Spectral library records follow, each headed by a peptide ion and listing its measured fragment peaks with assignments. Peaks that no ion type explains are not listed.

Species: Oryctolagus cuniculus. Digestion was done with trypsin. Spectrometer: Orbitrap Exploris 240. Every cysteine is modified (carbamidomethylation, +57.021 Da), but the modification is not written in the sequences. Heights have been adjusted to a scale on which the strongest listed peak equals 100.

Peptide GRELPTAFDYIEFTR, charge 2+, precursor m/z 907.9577
#1 1602.783;15.8 "y_13 isotope"
#2 1601.779;13.7 "y_13"
#3 1539.776;15.0 "b_13"
#4 1472.752;24.0 "y_12"
#5 1392.688;30.7 "b_12"
#6 1359.660;80.6 "y_11"
#7 1341.648;12.1 "y_11-H2O"
#8 1263.623;17.7 "b_11"
#9 1262.614;15.3 "y_10"
#10 1161.551;20.2 "y_9"
#11 1150.564;22.6 "b_10"
#12 1090.539;21.3 "y_8"
#13 987.490;87.8 "b_9"
#14 943.454;14.9 "y_7"
#15 898.955;18.6 "precursor-H2O 2+"
#16 828.428;84.0 "y_6"
#17 648.333;16.3 "y_5-NH3"
#18 456.258;13.7 "b_4"
#19 423.237;26.6 "y_3"
#20 406.210;16.4 "y_3-NH3"
#21 343.173;20.9 "b_3"
#22 326.145;48.6 "b_3-NH3"
#23 315.175;15.3 "a_3"
#24 259.143;19.1 "y_2-NH3"
#25 214.131;16.3 "b_2"
#26 199.108;13.5 "internal-PT"
#27 197.104;37.5 "b_2-NH3"
#28 175.119;100.0 "y_1"
#29 171.113;12.6 "internal-PT-CO"
#30 158.092;16.2 "y_1-NH3"
#31 136.076;80.9 "imm Y"
#32 120.081;65.0 "imm F"
#33 112.087;19.3 "imm R-NH3"
Probability correct: 99%

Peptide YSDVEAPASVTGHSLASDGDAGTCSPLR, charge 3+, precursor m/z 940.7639
#1 1802.832;14.0 "y_18 isotope"
#2 1801.829;9.5 "y_18"
#3 1700.772;9.2 "y_17"
#4 1643.748;9.6 "y_16"
#5 1506.684;32.5 "y_15"
#6 1419.662;15.2 "y_14"
#7 1306.573;28.5 "y_13"
#8 1235.534;33.1 "y_12"
#9 1178.551;11.2 "y_24 2+"
#10 1148.512;11.9 "y_11"
#11 1114.034;21.1 "y_23 2+"
#12 1078.518;49.3 "y_22 2+"
#13 1069.995;14.7 "y_22-NH3 2+"
#14 1069.512;13.6 "y_22-H2O 2+"
#15 1033.476;38.0 "y_10"
#16 994.449;9.5 "y_20 2+"
#17 901.406;8.8 "y_18 2+"
#18 861.430;38.9 "y_8"
#19 790.386;11.7 "y_7"
#20 632.319;10.7 "y_5"
#21 385.258;9.2 "y_3"
#22 366.130;53.5 "b_3"
#23 359.194;18.3 "internal-ASVT"
#24 348.120;27.7 "b_3-H2O"
#25 344.146;8.6 "internal-DVE"
#26 302.135;8.6 "internal-SDV"
#27 256.131;13.4 "internal-PAS"
#28 251.104;11.5 "b_2"
#29 238.120;8.1 "internal-PAS-H2O"
#30 229.120;8.5 "internal-VE"
#31 223.108;24.0 "a_2"
#32 187.108;24.5 "internal-SV"
#33 175.119;21.8 "y_1"
#34 169.098;13.3 "internal-AP"
#35 141.103;11.3 "internal-AP-CO"
#36 136.076;100.0 "imm Y"
#37 110.072;21.0 "imm H"
Probability correct: 99%